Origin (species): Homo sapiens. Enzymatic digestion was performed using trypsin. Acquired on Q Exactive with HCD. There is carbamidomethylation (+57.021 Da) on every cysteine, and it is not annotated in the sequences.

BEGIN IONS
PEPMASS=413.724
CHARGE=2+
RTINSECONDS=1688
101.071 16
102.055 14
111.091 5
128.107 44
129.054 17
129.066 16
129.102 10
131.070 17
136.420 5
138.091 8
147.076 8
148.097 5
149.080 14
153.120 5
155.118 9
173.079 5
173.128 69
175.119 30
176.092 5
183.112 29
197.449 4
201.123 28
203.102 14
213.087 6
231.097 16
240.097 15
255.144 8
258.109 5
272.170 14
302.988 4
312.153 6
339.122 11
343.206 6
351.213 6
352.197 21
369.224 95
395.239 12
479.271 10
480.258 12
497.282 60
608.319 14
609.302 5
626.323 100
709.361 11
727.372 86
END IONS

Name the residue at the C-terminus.
R, that is, arginine.

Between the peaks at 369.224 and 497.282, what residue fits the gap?
With a residue mass of 128.059, glutamine (Q) matches the gap of 128.058.

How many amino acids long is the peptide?
The peptide has 7 residues.

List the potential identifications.
VTEQPPR
Conf.: near certain

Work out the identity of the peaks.
175.119  y1
272.170  y2
369.224  y3
497.282  y4
626.323  y5
727.372  y6
201.123  b2
255.144  y2-NH3
351.213  y3-H2O
352.197  y3-NH3
479.271  y4-H2O
480.258  y4-NH3
608.319  y5-H2O
609.302  y5-NH3
709.361  y6-H2O
183.112  b2-H2O
312.153  b3-H2O
173.128  a2
203.102  internal-TE-CO
213.087  internal-TE-H2O
231.097  internal-TE
240.097  internal-EQ-H2O
258.109  internal-EQ
101.071  immonium Q
102.055  immonium E